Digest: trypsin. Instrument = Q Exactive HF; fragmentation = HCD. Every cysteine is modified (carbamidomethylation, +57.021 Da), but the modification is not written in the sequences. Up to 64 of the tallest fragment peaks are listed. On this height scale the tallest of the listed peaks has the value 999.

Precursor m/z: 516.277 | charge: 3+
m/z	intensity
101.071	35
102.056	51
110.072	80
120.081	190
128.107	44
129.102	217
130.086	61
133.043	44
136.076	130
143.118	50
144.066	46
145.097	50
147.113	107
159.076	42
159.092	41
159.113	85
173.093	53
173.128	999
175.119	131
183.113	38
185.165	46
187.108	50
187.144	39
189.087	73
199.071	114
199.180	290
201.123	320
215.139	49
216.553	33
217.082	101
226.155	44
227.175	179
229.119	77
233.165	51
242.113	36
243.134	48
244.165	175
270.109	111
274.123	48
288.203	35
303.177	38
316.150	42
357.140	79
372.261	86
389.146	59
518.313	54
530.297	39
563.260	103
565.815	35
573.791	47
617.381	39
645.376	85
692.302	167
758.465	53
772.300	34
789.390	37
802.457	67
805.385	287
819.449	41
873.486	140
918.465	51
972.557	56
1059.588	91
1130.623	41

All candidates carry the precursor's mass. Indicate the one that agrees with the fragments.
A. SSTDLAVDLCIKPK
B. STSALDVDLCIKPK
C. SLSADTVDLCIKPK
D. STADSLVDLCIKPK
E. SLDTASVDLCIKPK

SLDTASVDLCIKPK, choice E. The b and y ions that match come to 7 for A, 8 for B, 8 for C, 8 for D and 13 for E.

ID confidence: firm
Ion assignments:
  129.102 y1-H2O
  130.086 y1-NH3
  133.043 immonium C(cam)
  147.113 y1
  173.128 a2
  183.113 b2-H2O
  201.123 b2
  226.155 y2-H2O
  244.165 y2
  316.150 b3
  372.261 y3
  389.146 internal-DLC
  530.297 y9++
  565.815 y10++
  645.376 y5
  758.465 y6
  873.486 y7
  972.557 y8
  1059.588 y9
  1130.623 y10